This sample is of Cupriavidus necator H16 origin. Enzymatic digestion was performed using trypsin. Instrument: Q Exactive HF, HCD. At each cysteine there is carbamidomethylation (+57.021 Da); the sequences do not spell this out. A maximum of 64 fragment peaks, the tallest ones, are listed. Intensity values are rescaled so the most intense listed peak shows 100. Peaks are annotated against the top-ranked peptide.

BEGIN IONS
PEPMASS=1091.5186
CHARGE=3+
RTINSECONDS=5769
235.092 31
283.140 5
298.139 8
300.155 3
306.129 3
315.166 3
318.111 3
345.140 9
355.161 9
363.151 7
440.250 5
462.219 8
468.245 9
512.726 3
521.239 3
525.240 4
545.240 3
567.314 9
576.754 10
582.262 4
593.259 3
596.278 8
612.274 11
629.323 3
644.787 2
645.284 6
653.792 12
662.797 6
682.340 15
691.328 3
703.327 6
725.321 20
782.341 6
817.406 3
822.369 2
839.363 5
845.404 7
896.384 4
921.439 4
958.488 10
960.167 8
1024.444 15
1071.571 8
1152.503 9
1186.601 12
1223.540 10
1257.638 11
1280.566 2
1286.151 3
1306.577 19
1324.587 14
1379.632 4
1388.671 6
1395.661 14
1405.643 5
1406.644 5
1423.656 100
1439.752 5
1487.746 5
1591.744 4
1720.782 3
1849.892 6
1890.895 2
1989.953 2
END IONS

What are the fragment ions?
y2 +SE 235.092, y3 +A 306.129, y4 +G 363.151, y5 +V 462.219, y6 +M 593.259, y18 1849.892, b4 525.240, b5 +A 596.278, b6 +E 725.321, b7 +G 782.341, b8 +G 839.363, b9 +G 896.384, b10 +Q 1024.444, b10(2+) 512.726, b11 +Q 1152.503, b11(2+) 576.754, b12 +A 1223.540, b12(2+) 612.274, b13 +T 1324.587, b13(2+) 662.797, b14 +V 1423.656, b16 +PA 1591.744, b17 +E 1720.782, b19 +GL 1890.895, b20 +V 1989.953, y4-18 345.140, b13-18 1306.577, b13-18(2+) 653.792, b14-18 1405.643, b14-18(2+) 703.327, a14 1395.661, int(PAE) 298.139, int(EGL) 300.155, int(VGAS) 315.166, int(DAM) 318.111, int(PAEG) 355.161, int(PAEGL) 468.245, int(PAEGLV) 567.314, b14-18+i 1406.644

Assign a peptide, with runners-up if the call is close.
1. (pyro)-QREQAEGGGQQATVPAEGLVDYLIDAMVGASE (confidence 0.99)

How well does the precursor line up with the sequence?
Calculated m/z: 1091.5174; error: +1.1 ppm.

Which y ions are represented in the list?
y2, y3, y4, y5, y6 and y18.

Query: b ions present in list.
b4, b5, b6, b7, b8, b9, b10, b11, b12, b13, b14, b16, b17, b19 and b20.